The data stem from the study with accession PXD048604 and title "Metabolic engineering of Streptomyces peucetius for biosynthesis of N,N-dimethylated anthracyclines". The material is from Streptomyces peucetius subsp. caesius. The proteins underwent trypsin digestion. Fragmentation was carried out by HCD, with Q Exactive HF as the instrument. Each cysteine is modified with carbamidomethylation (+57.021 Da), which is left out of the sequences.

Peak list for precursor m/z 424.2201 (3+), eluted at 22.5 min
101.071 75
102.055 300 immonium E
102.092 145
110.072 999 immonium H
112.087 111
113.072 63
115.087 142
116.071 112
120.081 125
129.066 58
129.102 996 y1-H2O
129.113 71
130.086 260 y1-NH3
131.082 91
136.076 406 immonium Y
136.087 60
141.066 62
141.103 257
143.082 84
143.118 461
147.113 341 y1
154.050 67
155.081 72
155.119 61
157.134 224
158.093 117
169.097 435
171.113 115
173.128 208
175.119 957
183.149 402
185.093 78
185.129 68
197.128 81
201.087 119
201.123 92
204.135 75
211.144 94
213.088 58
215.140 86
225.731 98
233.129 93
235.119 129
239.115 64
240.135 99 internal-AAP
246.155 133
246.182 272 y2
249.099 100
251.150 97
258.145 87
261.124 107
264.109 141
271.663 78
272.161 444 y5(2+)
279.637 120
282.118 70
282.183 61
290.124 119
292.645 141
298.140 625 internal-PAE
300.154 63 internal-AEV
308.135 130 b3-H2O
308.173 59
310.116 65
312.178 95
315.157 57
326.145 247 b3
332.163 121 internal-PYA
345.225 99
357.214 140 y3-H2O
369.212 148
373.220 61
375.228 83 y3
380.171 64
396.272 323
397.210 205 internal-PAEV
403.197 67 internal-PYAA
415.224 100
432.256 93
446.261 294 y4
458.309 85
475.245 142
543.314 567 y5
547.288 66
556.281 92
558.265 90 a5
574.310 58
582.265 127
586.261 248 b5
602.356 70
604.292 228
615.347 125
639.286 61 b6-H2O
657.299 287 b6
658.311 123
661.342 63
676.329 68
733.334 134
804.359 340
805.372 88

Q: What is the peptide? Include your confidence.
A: STHPYAAPAEVK
Estimated confidence: 99%

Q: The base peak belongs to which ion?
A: The ion at m/z 110.072 is immonium H, corresponding to the immonium ion of histidine.

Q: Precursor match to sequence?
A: The m/z should be 424.2191 in theory, so the error is +2.5 ppm.